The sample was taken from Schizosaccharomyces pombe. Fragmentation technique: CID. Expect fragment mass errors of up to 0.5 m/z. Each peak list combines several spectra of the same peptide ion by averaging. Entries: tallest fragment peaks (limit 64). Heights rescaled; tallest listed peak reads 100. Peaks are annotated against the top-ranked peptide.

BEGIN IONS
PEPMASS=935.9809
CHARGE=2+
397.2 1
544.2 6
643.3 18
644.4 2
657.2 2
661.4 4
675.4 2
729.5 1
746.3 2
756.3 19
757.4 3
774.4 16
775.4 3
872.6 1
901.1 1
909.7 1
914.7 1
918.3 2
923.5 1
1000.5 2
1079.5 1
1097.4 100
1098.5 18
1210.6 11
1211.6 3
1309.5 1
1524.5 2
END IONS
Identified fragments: [(1097.4, "y10"), (1210.6, "y11 +L"), (661.4, "b6"), (397.2, "b4-H2O"), (544.2, "b5-H2O"), (643.3, "b6-H2O or y6-NH3"), (756.3, "b7-H2O or y7-H2O"), (774.4, "b7 or y7"), (1098.5, "y10 M+1")]
Candidate: SVVEFVLPPENAEIGDR
Conf.: 90%
Elemental formula: C83H131N21O28 | Share of listed intensity explained: 86% | Protein match: tRNA-aminoacylation cofactor arc1 (SPAC30C2.04, Q9P6K7)